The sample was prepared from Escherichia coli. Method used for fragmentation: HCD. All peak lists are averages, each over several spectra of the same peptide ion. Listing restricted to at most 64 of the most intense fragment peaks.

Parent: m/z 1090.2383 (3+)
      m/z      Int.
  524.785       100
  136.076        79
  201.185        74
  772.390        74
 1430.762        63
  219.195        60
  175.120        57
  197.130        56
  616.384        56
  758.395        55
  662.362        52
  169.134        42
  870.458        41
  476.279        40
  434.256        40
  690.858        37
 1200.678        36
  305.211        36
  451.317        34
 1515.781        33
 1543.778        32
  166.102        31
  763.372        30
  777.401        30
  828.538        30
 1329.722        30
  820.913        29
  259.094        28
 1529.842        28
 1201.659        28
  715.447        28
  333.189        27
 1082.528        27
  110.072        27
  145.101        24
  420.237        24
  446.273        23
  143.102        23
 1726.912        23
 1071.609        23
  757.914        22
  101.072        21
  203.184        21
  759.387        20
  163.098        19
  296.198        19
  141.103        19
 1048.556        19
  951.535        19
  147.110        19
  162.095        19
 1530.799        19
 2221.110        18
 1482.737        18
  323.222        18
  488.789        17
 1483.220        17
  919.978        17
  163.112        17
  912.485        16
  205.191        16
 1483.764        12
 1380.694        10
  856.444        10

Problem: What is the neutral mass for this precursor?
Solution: M = (m/z − 1.00728) × 3 = 3267.693 Da.

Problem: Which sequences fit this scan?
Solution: {"[iTRAQ8plex]-ELTERN[Deamidated]GFAGYPVVTEENELVGIITGR": "99%"}

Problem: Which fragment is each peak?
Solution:
b6²⁺: 524.785
imm Y: 136.076
b11²⁺: 772.390
y13: 1430.762
y1: 175.120
PV internal: 197.130
y6: 616.384
b9²⁺: 662.362
PV-CO internal: 169.134
b13²⁺: 870.458
b1: 434.256
b10²⁺: 690.858
y11: 1200.678
intact tag: 305.211
a11: 1515.781
b11: 1543.778
b11-H2O²⁺: 763.372
b4: 777.401
y8: 828.538
y12: 1329.722
b12²⁺: 820.913
EE internal: 259.094
y14: 1529.842
y7: 715.447
y3: 333.189
y20²⁺: 1082.528
y4: 446.273
y10: 1071.609
PVV internal: 296.198
b6: 1048.556
y21: 2221.110
b14²⁺: 919.978
b10: 1380.694

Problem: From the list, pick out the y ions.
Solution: y1, y3, y4, y6, y7, y8, y10, y11, y12, y13, y14, y20 and y21.